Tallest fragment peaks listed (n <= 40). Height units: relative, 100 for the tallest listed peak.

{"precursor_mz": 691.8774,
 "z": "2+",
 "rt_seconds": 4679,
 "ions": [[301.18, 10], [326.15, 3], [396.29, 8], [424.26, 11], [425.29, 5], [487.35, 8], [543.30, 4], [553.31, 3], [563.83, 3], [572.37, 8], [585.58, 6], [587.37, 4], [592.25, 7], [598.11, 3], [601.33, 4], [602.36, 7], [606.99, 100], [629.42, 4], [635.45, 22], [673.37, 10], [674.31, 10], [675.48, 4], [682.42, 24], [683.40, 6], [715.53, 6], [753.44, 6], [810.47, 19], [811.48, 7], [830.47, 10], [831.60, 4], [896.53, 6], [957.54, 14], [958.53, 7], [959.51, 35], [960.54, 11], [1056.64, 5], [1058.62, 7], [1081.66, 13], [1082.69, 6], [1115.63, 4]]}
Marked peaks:
487.35  y4
602.36  y5
715.53  y6
830.47  y7
959.51  y8
1058.62  y9
1115.63  y10
606.99  y11²⁺
635.45  y12²⁺
424.26  b5
553.31  b6
896.53  b9
396.29  a5
753.44  a8
831.60  y7+i
960.54  y8+i
Proposed peptides:
#1 LGPGVEDLDLNLK (high, 99%)
Chemical formula: C61H103N15O21
Calculated monoisotopic mass: 1381.7453 Da
Precursor error: -3.6 ppm
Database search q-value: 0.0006
Protein: Methionine--tRNA ligase (metG, Q1D8K2)
Species: Myxococcus xanthus
Neutral mass: 1381.740 Da

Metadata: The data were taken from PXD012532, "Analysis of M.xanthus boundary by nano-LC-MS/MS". The biological source of the sample is Myxococcus xanthus DK 1622. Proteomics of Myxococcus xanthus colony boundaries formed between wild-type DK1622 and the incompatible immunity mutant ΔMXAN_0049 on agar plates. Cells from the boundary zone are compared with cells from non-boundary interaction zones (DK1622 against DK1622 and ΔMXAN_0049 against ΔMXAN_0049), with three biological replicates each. Recorded for this sample: strain: DK1622; material: colony cells from interaction zone; medium: CTT agar (1.5%); pairing: wild type with wild type (non-boundary); genotype: wild type. For digestion, trypsin was used. Acquired on LTQ Orbitrap Velos with CID. Expect fragment mass errors of up to 0.5 m/z.